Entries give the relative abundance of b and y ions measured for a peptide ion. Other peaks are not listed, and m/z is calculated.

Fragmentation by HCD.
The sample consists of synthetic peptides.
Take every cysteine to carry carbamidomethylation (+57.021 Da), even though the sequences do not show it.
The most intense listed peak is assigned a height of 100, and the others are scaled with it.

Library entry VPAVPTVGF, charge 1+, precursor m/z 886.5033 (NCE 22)
197.128, 0.8% (b2)
223.108, 0.1% (y2)
268.166, 6.1% (b3)
322.176, 2.1% (y3)
367.234, 15.6% (b4)
423.224, 0.4% (y4)
464.287, 1.9% (b5)
520.277, 100.0% (y5)
565.334, 8.5% (b6)
619.345, 6.3% (y6)
664.403, 36.9% (b7)
690.382, 1.3% (y7)
721.424, 7.5% (b8)
787.435, 4.3% (y8)

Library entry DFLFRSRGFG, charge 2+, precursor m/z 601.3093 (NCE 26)
223.108, 1.6% (y2)
263.103, 8.8% (b2)
340.182, 0.6% (b5^2+)
340.185, 0.6% (y6^2+)
376.187, 3.7% (b3)
436.230, 0.7% (y4)
461.748, 11.6% (b7^2+)
470.262, 2.4% (y8^2+)
490.259, 1.6% (b8^2+)
523.255, 3.8% (b4)
523.262, 3.8% (y5)
543.796, 100.0% (y9^2+)
563.793, 3.2% (b9^2+)
679.356, 1.3% (b5)
679.363, 1.3% (y6)
922.489, 4.2% (b7)

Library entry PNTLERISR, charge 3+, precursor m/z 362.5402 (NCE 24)
175.119, 1.5% (y1)
212.103, 7.1% (b2)
262.151, 0.9% (y2)
266.172, 3.6% (y4^2+)
313.151, 1.0% (b3)
330.693, 2.7% (y5^2+)
356.193, 1.1% (b6^2+)
375.235, 1.2% (y3)
387.235, 5.8% (y6^2+)
426.235, 0.5% (b4)
437.759, 40.2% (y7^2+)
494.780, 100.0% (y8^2+)

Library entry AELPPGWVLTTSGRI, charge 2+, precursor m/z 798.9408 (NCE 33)
132.102, 0.4% (y1)
201.087, 12.2% (b2)
314.171, 3.0% (b3)
345.224, 0.8% (y3)
411.224, 1.6% (b4)
432.257, 1.0% (y4)
533.304, 1.9% (y5)
593.833, 8.0% (y11^2+)
634.352, 6.0% (y6)
642.359, 100.0% (y12^2+)
698.901, 0.6% (y13^2+)
733.394, 0.6% (b14^2+)
747.436, 9.0% (y7)
751.377, 1.2% (b7)
846.504, 7.1% (y8)
1032.584, 2.1% (y9)
1089.605, 4.9% (y10)
1186.658, 20.1% (y11)
1283.711, 13.6% (y12)
1396.795, 0.9% (y13)

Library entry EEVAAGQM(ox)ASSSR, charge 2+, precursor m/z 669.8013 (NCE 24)
259.092, 40.0% (b2)
262.151, 9.3% (y2)
349.183, 9.6% (y3)
358.161, 32.1% (b3)
429.198, 15.2% (b4)
436.215, 11.3% (y4)
455.706, 16.3% (y9^2+)
491.225, 24.9% (y10^2+)
500.235, 16.1% (b5)
507.252, 9.7% (y5)
540.759, 33.7% (y11^2+)
654.288, 16.1% (y6)
782.346, 11.1% (y7)
839.368, 100.0% (y8)
910.405, 71.6% (y9)
981.442, 54.9% (y10)
1080.510, 11.1% (y11)

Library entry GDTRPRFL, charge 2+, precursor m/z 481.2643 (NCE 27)
132.102, 1.1% (y1)
173.056, 0.4% (b2)
279.170, 0.7% (y2)
342.183, 1.7% (b6^2+)
395.240, 100.0% (y6^2+)
415.717, 0.7% (b7^2+)
430.204, 1.2% (b4)
532.324, 4.3% (y4)

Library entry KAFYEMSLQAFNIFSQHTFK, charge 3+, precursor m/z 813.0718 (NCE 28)
147.113, 9.4% (y1)
200.139, 11.2% (b2)
294.181, 8.4% (y2)
347.208, 6.5% (b3)
395.229, 14.3% (y3)
447.727, 13.9% (y7^2+)
485.739, 4.1% (b8^2+)
504.269, 7.4% (y8^2+)
510.271, 9.1% (b4)
532.288, 13.7% (y4)
549.768, 25.7% (b9^2+)
561.291, 11.3% (y9^2+)
585.287, 35.3% (b10^2+)
634.825, 16.5% (y10^2+)
639.314, 12.8% (b5)
658.821, 5.9% (b11^2+)
660.346, 11.3% (y5)
670.343, 13.1% (y11^2+)
715.842, 13.5% (b12^2+)
734.373, 6.6% (y12^2+)
747.378, 48.2% (y6)
770.354, 11.4% (b6)
772.384, 24.9% (b13^2+)
834.431, 5.1% (y14^2+)
857.386, 24.1% (b7)
894.447, 100.0% (y7)
899.951, 7.6% (y15^2+)
964.472, 9.0% (y16^2+)
970.470, 33.8% (b8)
1007.531, 29.8% (y8)
1021.993, 7.1% (b17^2+)
1046.004, 9.4% (y17^2+)
1072.517, 7.8% (b18^2+)
1098.529, 32.3% (b9)
1119.538, 13.1% (y18^2+)
1121.574, 47.1% (y9)
1155.057, 11.2% (y19^2+)
1169.566, 39.2% (b10)
1268.642, 21.7% (y10)
1316.634, 12.5% (b11)
1339.679, 14.8% (y11)
1430.677, 18.2% (b12)
1467.738, 7.6% (y12)